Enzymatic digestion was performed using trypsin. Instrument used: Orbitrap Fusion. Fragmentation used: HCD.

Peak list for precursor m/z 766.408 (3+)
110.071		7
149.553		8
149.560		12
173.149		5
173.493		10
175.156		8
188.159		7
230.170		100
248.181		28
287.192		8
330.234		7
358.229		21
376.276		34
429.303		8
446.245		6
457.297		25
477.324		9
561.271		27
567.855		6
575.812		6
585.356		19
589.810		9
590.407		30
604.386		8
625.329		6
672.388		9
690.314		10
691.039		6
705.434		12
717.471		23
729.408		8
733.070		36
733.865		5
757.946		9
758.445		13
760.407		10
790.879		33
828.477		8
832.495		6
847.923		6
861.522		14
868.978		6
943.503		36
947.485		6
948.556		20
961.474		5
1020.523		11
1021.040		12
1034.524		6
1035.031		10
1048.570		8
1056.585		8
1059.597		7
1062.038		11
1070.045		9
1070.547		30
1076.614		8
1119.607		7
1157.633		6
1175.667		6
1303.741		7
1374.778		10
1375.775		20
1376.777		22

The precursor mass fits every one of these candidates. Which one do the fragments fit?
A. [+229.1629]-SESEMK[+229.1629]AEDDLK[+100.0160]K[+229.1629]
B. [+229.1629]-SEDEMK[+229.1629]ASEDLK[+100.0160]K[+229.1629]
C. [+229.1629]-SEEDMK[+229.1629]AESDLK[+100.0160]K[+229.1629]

(B)
b and y ions with a match: 8 for A, 14 for B and 12 for C.

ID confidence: 90%
What each peak is:
mz,ion
230.17,cleaved tag
376.28,y1
446.25,b2
561.27,b3
589.81,b6^2
604.39,y2
625.33,b7^2
690.31,b4
717.47,y3
760.41,parent-H2O^3
790.88,b10^2
832.50,y4
868.98,y10^2
961.47,b12^2
1048.57,y6
1119.61,y7